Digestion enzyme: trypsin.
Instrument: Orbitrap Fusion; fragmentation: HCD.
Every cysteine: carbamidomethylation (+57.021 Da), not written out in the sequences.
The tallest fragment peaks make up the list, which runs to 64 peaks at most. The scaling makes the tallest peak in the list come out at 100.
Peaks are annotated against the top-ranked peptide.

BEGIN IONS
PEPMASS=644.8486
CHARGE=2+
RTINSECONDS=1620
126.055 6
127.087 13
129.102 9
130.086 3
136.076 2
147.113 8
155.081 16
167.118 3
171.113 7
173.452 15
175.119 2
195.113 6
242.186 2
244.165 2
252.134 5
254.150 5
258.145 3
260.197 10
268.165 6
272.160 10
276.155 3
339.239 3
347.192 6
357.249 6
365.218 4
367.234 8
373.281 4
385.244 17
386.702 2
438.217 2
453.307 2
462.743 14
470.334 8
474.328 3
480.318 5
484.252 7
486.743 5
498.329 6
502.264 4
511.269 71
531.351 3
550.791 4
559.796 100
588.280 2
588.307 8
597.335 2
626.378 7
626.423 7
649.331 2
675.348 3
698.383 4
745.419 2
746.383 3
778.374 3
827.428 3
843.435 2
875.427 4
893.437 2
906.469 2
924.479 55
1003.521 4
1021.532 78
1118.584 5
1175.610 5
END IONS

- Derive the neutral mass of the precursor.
  Evaluating 2 × (m/z − 1.00728) gives 1287.683 Da.

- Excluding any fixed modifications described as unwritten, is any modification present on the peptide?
  No, none to report.

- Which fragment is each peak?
  y1+ +K: 147.113
y2+ +E: 276.155
y3+ +A: 347.192
y4+ +H: 484.252
y5+ +I: 597.335
y6+ +T: 698.383
y7+ +E: 827.428
y8+ +P: 924.479
y8++: 462.743
y9+ +P: 1021.532
y9++: 511.269
y10+ +P: 1118.584
y10++: 559.796
y11+ +G: 1175.610
y11++: 588.307
b2+ +IG: 171.113
b3+ +P: 268.165
b4+ +P: 365.218
y1-H2O+: 129.102
y1-NH3+: 130.086
y2-H2O+: 258.145
y8-H2O+: 906.469
y9-H2O+: 1003.521
y9-H2O++: 502.264
y10-H2O++: 550.791
internal GP-CO: 127.087
internal GP: 155.081
internal PP-CO: 167.118
internal PP: 195.113
internal GPP: 252.134
internal PETIHA: 649.331
internal PPETIH: 675.348

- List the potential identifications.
  IGPPPETIHAEK
P(correct): 0.99

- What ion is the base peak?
  That peak, m/z 559.796, is y10++: the last 10 residues (PPPETIHAEK), charge 2+.